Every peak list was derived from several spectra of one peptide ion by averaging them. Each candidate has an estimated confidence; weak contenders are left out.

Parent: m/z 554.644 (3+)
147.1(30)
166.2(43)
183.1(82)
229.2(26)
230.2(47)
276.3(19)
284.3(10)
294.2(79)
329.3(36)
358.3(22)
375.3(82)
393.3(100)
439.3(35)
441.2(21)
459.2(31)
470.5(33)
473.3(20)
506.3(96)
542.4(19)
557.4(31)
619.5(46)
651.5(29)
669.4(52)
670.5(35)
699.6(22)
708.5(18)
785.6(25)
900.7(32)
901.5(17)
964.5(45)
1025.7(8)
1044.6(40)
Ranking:
1) KFVPLLDDDIIVM[Oxidation]K (confidence 99%)
Modifications: oxidation on M13
Monoisotopic mass: 1660.9110 Da
Share of listed intensity explained: 44%
Backbone bonds with an ion: 8 of 13
Ion assignments:
147.1(30) y1
166.2(43) unassigned
183.1(82) unassigned
229.2(26) unassigned
230.2(47) unassigned
276.3(19) b2
284.3(10) b5-H2O++
294.2(79) y2
329.3(36) unassigned
358.3(22) b3-NH3
375.3(82) b3
393.3(100) y3
439.3(35) unassigned
441.2(21) unassigned
459.2(31) unassigned
470.5(33) unassigned
473.3(20) unassigned
506.3(96) y4
542.4(19) unassigned
557.4(31) unassigned
619.5(46) y5
651.5(29) unassigned
669.4(52) unassigned
670.5(35) unassigned
699.6(22) unassigned
708.5(18) unassigned
785.6(25) unassigned
900.7(32) unassigned
901.5(17) unassigned
964.5(45) y8
1025.7(8) b9-H2O
1044.6(40) unassigned

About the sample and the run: Source species: Zea mays. Precursors were fragmented using HCD. Fragment masses are of low resolution, good to about 0.5 m/z.